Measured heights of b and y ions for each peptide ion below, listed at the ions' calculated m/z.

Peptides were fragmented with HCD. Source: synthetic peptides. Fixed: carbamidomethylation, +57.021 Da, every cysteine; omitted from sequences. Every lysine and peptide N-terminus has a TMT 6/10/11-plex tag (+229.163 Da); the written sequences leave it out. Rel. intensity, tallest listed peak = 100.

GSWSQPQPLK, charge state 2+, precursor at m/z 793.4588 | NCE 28
(287.192 | 10) "b1"
(374.224 | 19) "b2"
(376.276 | 49) "y1"
(489.360 | 4) "y2"
(560.303 | 20) "b3"
(586.413 | 100) "y3"
(647.335 | 31) "b4"
(714.471 | 5) "y4"
(775.394 | 72) "b5"
(811.524 | 73) "y5"
(872.446 | 4) "b6"
(939.582 | 2) "y6"
(1000.505 | 34) "b7"
(1026.615 | 10) "y7"
(1097.558 | 1) "b8"
(1210.642 | 7) "b9"
(1212.694 | 3) "y8"
(1299.726 | 3) "y9"

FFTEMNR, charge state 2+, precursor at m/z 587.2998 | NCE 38
(175.119 | 100) "y1"
(289.162 | 3) "y2"
(377.239 | 14) "b1"
(420.202 | 12) "y3"
(524.307 | 9) "b2"
(549.245 | 3) "y4"
(625.355 | 9) "b3"
(650.293 | 4) "y5"
(754.397 | 21) "b4"
(797.361 | 8) "y6"
(885.438 | 5) "b5"

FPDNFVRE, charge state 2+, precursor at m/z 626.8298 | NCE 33
(148.060 | 3) "y1"
(304.162 | 6) "y2"
(377.239 | 95) "b1"
(403.230 | 5) "y3"
(438.714 | 3) "y7^2+"
(474.291 | 3) "b2"
(550.298 | 6) "y4"
(553.303 | 34) "b7^2+"
(589.318 | 87) "b3"
(664.341 | 100) "y5"
(703.361 | 32) "b4"
(779.368 | 3) "y6"
(850.430 | 31) "b5"
(876.421 | 87) "y7"
(949.498 | 13) "b6"

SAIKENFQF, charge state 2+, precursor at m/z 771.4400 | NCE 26
(294.145 | 2) "y2"
(317.202 | 5) "b1"
(388.239 | 6) "b2"
(429.794 | 7) "b4^2+"
(441.213 | 2) "y3"
(494.316 | 10) "b5^2+"
(501.323 | 6) "b3"
(551.337 | 13) "b6^2+"
(624.871 | 29) "b7^2+"
(688.901 | 100) "b8^2+"
(858.581 | 4) "b4"
(987.624 | 4) "b5"
(1041.557 | 12) "y6"
(1101.667 | 3) "b6"
(1154.641 | 3) "y7"
(1225.678 | 7) "y8"
(1248.735 | 5) "b7"

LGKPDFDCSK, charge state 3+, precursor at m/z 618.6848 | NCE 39
(343.254 | 16) "b1"
(376.276 | 37) "y1"
(379.270 | 15) "b3^2+"
(400.276 | 34) "b2"
(463.308 | 14) "y2"
(485.310 | 100) "b5^2+"
(558.845 | 6) "b6^2+"
(616.358 | 62) "b7^2+"
(623.338 | 68) "y3"
(727.889 | 2) "y8^2+"
(738.365 | 10) "y4"
(739.889 | 4) "b9^2+"
(756.400 | 15) "y9^2+"
(757.534 | 4) "b3"
(885.434 | 32) "y5"
(969.613 | 6) "b5"
(1000.461 | 2) "y6"
(1097.513 | 22) "y7"
(1231.709 | 2) "b7"